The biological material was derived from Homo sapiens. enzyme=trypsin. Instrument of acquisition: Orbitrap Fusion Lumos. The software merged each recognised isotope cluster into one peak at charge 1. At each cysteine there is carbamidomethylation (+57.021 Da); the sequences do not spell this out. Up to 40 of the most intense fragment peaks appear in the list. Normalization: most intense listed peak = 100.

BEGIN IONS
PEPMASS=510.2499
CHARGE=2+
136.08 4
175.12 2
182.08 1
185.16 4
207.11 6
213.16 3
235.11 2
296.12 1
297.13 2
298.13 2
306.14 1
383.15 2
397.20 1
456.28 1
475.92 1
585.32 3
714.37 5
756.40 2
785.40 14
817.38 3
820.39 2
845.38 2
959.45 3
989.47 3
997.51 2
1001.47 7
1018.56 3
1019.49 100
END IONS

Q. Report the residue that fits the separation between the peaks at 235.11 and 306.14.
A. The gap comes to 71.03. The residue that fits is alanine (A), residue mass 71.04.

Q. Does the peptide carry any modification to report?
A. Yes, list a heavy SILAC label on R9.

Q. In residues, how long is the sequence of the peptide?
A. 9 residues long.

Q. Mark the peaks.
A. 456.28 is y4, 585.32 is y5, 714.37 is y6, 785.40 is y7, 235.11 is b2, 306.14 is b3, 207.11 is a2, 136.08 is immonium Y

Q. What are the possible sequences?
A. AYAEELASR(+10.01) 90%

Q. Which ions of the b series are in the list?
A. b2 and b3.

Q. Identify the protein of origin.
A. Inactive hydroxysteroid dehydrogenase-like protein 1 (HSDL1, Q3SXM5), residues 82 to 90.

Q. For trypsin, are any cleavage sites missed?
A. None were missed.